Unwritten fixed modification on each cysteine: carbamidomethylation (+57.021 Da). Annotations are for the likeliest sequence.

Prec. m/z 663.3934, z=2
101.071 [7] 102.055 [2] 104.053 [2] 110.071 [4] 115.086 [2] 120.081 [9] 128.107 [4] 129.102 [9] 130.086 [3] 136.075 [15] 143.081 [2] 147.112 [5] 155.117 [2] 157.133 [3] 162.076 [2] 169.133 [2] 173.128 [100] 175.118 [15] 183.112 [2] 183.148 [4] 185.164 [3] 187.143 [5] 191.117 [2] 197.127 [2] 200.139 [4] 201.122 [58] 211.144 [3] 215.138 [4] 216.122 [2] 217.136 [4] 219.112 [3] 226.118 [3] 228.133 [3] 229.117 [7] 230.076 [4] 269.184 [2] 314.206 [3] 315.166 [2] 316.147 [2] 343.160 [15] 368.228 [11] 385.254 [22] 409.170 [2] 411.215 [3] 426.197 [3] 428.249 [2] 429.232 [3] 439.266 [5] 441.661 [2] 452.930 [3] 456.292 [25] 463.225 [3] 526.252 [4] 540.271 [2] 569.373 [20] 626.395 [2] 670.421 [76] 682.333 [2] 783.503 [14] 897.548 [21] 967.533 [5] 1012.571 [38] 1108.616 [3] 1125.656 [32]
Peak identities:
y3+: 385.25
y4+: 456.29
y5+: 569.37
y6+: 670.42
y7+: 783.50
y8+: 897.55
y9+: 1012.57
y10+: 1125.66
b2+: 201.12
b3+: 314.21
b4+: 429.23
y3-NH3+: 368.23
y4-NH3+: 439.27
b2-H2O+: 183.11
b5-NH3+: 526.25
a2+: 173.13
int(PV-CO): 169.13
int(IT-CO): 187.14
int(PV): 197.13
int(NI-CO): 200.14
int(IT): 215.14
int(NI): 228.13
int(ID): 229.12
int(DN): 230.08
int(IDN): 343.16
First choice: TVIDNITLAPVR[Methyl]
Chance of being right: 0.25

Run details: Digest: trypsin. The instrument in this experiment was Q Exactive. The software merged each recognised isotope cluster into one peak at charge 1.